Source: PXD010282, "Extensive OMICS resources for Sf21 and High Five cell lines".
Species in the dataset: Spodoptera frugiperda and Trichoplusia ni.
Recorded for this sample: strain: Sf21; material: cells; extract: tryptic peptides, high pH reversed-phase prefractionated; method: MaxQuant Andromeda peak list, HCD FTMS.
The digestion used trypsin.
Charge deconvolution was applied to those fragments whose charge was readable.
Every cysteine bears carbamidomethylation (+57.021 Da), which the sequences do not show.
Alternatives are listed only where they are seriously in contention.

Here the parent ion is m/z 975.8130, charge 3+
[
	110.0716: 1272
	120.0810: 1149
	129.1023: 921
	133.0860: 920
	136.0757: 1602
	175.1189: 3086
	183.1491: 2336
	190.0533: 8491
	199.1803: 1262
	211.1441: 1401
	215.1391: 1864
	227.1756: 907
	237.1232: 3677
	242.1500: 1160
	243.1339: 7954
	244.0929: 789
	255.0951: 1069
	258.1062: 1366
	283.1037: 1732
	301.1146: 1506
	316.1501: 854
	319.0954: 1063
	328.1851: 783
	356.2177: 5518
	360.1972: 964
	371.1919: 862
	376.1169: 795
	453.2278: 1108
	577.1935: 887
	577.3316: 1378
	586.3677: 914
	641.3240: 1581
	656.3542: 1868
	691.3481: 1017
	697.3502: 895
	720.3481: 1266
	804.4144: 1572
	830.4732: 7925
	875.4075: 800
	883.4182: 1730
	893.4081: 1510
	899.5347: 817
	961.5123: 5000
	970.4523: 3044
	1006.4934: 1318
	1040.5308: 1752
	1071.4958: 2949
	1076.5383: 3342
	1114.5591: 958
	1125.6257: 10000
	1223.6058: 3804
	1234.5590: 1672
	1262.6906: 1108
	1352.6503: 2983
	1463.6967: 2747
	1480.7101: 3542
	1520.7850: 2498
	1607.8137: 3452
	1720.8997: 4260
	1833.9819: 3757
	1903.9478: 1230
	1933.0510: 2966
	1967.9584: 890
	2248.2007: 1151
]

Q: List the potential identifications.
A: (+42.01)-M(+15.99)EGNSTSDIVIISGNSHPELAELIANR (99%)

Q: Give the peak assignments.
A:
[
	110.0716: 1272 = immonium H
	120.0810: 1149 = ?
	129.1023: 921 = ?
	133.0860: 920 = ?
	136.0757: 1602 = ?
	175.1189: 3086 = y1
	183.1491: 2336 = ?
	190.0533: 8491 = b1
	199.1803: 1262 = ?
	211.1441: 1401 = ?
	215.1391: 1864 = ?
	227.1756: 907 = ?
	237.1232: 3677 = ?
	242.1500: 1160 = ?
	243.1339: 7954 = ?
	244.0929: 789 = ?
	255.0951: 1069 = ?
	258.1062: 1366 = ?
	283.1037: 1732 = EGN-18 internal
	301.1146: 1506 = EGN internal
	316.1501: 854 = SDI internal
	319.0954: 1063 = b2
	328.1851: 783 = DIV internal
	356.2177: 5518 = ELI internal
	360.1972: 964 = y3
	371.1919: 862 = ?
	376.1169: 795 = b3
	453.2278: 1108 = ?
	577.1935: 887 = b5
	577.3316: 1378 = ?
	586.3677: 914 = y5
	641.3240: 1581 = ?
	656.3542: 1868 = ?
	691.3481: 1017 = ?
	697.3502: 895 = ?
	720.3481: 1266 = ?
	804.4144: 1572 = y15(2+)
	830.4732: 7925 = ?
	875.4075: 800 = ?
	883.4182: 1730 = ?
	893.4081: 1510 = ?
	899.5347: 817 = y8
	961.5123: 5000 = ?
	970.4523: 3044 = ?
	1006.4934: 1318 = ?
	1040.5308: 1752 = ?
	1071.4958: 2949 = ?
	1076.5383: 3342 = ?
	1114.5591: 958 = ?
	1125.6257: 10000 = y10
	1223.6058: 3804 = ?
	1234.5590: 1672 = ?
	1262.6906: 1108 = y11
	1352.6503: 2983 = ?
	1463.6967: 2747 = ?
	1480.7101: 3542 = ?
	1520.7850: 2498 = y14
	1607.8137: 3452 = y15
	1720.8997: 4260 = y16
	1833.9819: 3757 = y17
	1903.9478: 1230 = ?
	1933.0510: 2966 = y18
	1967.9584: 890 = ?
	2248.2007: 1151 = y21
]